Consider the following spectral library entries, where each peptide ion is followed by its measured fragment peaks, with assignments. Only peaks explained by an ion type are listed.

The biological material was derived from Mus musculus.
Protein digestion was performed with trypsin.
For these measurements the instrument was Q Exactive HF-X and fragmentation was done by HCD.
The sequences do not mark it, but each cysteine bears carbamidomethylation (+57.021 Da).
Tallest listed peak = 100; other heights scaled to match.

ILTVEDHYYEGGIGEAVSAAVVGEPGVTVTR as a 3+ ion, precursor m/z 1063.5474
	1490.722 (rel. int. 13) <b13>
	1377.632 (rel. int. 9) <b12>
	1263.596 (rel. int. 8) <b10>
	1255.701 (rel. int. 7) <y13>
	1184.666 (rel. int. 18) <y12>
	1134.551 (rel. int. 6) <b9>
	1116.538 (rel. int. 6) <b9-H2O>
	1113.630 (rel. int. 26) <y11>
	1038.502 (rel. int. 8) <b20++>
	1014.560 (rel. int. 53) <y10>
	993.978 (rel. int. 7) <b19-H2O++>
	967.467 (rel. int. 5) <b18++>
	958.458 (rel. int. 11) <b18-H2O++>
	923.948 (rel. int. 10) <b17++>
	915.491 (rel. int. 100) <y9>
	874.423 (rel. int. 32) <b16++>
	865.406 (rel. int. 7) <b16-H2O++>
	858.471 (rel. int. 26) <y8>
	838.895 (rel. int. 21) <b15++>
	774.375 (rel. int. 7) <b14++>
	745.864 (rel. int. 8) <b13++>
	729.427 (rel. int. 82) <y7>
	689.321 (rel. int. 6) <b12++>
	476.284 (rel. int. 12) <y4>
	357.176 (rel. int. 6) <int. EGGI>
	329.182 (rel. int. 12) <int. AVSA>
	300.156 (rel. int. 14) <int. IGE>
	258.145 (rel. int. 7) <int. AVS>
	258.108 (rel. int. 12) <int. GEA>
	230.114 (rel. int. 5) <int. SAA>
	227.176 (rel. int. 6) <b2>
ID confidence: near certain, 99%

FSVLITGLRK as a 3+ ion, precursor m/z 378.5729
	800.534 (rel. int. 11) <y7>
	687.451 (rel. int. 20) <y6>
	669.446 (rel. int. 2) <y6-H2O>
	574.368 (rel. int. 39) <y5>
	493.822 (rel. int. 8) <y9++>
	473.320 (rel. int. 13) <y4>
	450.307 (rel. int. 3) <y8++>
	416.298 (rel. int. 2) <y3>
	400.770 (rel. int. 8) <y7++>
	391.767 (rel. int. 2) <y7-H2O++>
	344.230 (rel. int. 4) <y6++>
	335.225 (rel. int. 1) <y6-H2O++>
	334.178 (rel. int. 4) <b3>
	316.166 (rel. int. 7) <b3-H2O>
	300.192 (rel. int. 11) <int. SVL>
	287.687 (rel. int. 4) <y5++>
	235.107 (rel. int. 6) <b2>
	227.176 (rel. int. 3) <int. LI>
	215.140 (rel. int. 2) <int. IT>
	213.160 (rel. int. 7) <int. VL>
	207.113 (rel. int. 13) <a2>
	199.181 (rel. int. 10) <int. LI-CO>
	187.145 (rel. int. 1) <int. IT-CO>
	187.108 (rel. int. 14) <int. SV>
	185.166 (rel. int. 10) <int. VL-CO>
	159.113 (rel. int. 18) <int. SV-CO>
	147.114 (rel. int. 2) <y1>
	129.102 (rel. int. 2) <y1-H2O>
	120.081 (rel. int. 100) <Imm-F>
ID confidence: near certain, 99%